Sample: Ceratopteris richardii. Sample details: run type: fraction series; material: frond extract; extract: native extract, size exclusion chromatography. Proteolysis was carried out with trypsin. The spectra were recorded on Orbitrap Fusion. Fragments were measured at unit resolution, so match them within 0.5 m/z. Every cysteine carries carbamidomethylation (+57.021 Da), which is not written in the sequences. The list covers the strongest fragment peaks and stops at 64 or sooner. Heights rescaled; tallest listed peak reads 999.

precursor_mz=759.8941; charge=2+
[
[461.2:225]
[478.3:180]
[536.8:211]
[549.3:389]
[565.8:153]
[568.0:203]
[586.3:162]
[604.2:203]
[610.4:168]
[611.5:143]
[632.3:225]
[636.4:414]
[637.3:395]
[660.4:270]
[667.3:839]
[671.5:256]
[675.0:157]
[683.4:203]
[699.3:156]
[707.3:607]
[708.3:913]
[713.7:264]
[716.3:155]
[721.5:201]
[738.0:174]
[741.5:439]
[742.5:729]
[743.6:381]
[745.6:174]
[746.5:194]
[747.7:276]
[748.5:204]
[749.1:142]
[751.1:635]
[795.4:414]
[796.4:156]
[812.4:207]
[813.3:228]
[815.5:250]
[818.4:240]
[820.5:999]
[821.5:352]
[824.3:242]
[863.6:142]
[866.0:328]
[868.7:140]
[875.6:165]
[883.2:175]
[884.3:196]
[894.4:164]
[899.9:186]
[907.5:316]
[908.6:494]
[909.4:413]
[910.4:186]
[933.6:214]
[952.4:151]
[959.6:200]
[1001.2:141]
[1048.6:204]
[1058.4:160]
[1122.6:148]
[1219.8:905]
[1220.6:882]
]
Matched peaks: 461.2 [y3-NH3], 478.3 [y3], 549.3 [y4], 586.3 [b6], 610.4 [y11++], 636.4 [y5], 667.3 [y12++], 699.3 [b7], 707.3 [y6], 751.1 [precursor-H2O++], 812.4 [b8], 820.5 [y7], 821.5 [y7 isotope], 933.6 [y8], 1048.6 [y9], 1219.8 [y11]
Assignment: DAIGNDIIASAW[Dioxidation]LK
Confidence in the match: highly likely
Lower-ranked matches: none
Molecular formula: C67H107N17O23
Calculated mass: 1517.7726 Da
Precursor mass error: +0.7 ppm
Matched intensity: 34%
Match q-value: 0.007
Protein match: plastoquinol--plastocyanin reductase (KP509_17G073200, A0A8T2SX96)
Species: Ceratopteris richardii
Precursor neutral mass: 1517.774 Da
Order taken from the database: D1-A2, G4-N5, W12-K14